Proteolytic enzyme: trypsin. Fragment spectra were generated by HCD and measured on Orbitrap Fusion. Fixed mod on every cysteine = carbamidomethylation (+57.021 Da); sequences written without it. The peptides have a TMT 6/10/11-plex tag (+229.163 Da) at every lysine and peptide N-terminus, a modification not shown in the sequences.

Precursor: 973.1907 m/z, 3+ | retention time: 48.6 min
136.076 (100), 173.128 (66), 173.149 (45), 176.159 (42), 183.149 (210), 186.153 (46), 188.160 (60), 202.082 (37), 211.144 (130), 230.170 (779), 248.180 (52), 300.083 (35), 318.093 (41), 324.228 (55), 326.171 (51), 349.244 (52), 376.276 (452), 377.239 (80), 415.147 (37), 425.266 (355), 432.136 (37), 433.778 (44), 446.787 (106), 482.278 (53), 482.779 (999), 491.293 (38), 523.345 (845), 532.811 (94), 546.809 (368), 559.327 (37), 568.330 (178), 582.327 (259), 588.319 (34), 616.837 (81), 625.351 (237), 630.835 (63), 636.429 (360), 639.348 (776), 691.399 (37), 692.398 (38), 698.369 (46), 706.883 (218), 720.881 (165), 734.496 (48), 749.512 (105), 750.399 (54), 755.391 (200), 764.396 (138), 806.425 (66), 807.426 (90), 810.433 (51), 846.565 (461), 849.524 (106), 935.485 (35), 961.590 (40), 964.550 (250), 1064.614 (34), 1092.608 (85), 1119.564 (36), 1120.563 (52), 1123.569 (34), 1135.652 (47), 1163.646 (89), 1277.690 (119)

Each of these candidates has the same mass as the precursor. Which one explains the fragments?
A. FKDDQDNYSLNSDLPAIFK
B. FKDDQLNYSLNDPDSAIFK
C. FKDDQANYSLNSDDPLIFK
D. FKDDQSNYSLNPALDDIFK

C, i.e. FKDDQANYSLNSDDPLIFK.

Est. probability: 0.98
Fragment assignments: 136.076 Y immonium, 183.149 internal-PL-28, 202.082 internal-NS, 211.144 internal-PL, 230.170 tag ion, 300.083 internal-SDD-18, 318.093 internal-SDD, 324.228 internal-PLI, 326.171 internal-DPL, 349.244 a1, 376.276 y1, 377.239 b1, 415.147 internal-SDDP, 425.266 b3(2+), 432.136 internal-NSDD, 482.779 b4(2+), 523.345 y2, 546.809 b5(2+), 582.327 b6(2+), 588.319 internal-KDD, 630.835 b7-17(2+), 636.429 y3, 639.348 b7(2+), 720.881 b8(2+), 734.496 b2, 749.512 y4, 755.391 b9-18(2+), 764.396 b9(2+), 846.565 y5, 849.524 b3, 961.590 y6, 964.550 b4, 1064.614 a5, 1092.608 b5, 1135.652 a6, 1163.646 b6, 1277.690 b7